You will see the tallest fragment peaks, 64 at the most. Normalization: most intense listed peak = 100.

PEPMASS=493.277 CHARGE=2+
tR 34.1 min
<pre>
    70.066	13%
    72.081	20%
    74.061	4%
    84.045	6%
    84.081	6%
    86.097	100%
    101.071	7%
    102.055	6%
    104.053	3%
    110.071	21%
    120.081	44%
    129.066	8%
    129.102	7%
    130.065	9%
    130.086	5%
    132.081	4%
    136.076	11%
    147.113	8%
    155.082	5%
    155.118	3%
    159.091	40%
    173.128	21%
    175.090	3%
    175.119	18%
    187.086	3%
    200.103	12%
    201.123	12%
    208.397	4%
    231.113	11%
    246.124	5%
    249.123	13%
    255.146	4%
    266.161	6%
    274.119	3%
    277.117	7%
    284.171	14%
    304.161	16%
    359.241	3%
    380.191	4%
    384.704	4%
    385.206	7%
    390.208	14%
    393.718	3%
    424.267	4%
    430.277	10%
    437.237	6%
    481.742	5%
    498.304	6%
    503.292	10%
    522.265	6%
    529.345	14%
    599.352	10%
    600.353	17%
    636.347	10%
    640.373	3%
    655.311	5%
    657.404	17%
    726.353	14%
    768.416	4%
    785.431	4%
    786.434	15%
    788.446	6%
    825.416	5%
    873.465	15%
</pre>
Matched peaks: y1 +K 147.113, y2 +H 284.171, y4 +TL 498.304, y5 +T 599.352, y6 +W 785.431, b2 +LS 201.123, y1-18 129.102, y1-17 130.086, y2-18 266.161, y6-17^2 384.704, a2 173.128, imm T 74.061, imm K-17 84.081, imm L/I 86.097, imm H 110.071, imm W 159.091
Putative peptide: LSWTTLHK
Probability: 0.99
Runners-up: none
PTMs: none
Matched intensity: 38%
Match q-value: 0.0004
Species: Amycolatopsis mediterranei
Observed mass: 984.539 Da
Order not fixed by the main ion series: L1-S2, T5-L6

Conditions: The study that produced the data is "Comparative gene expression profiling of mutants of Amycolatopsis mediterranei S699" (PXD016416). The sample was taken from Amycolatopsis mediterranei S699. Sample conditions: material: cells. Protease for the digest: trypsin. Instrument for these spectra: Q Exactive.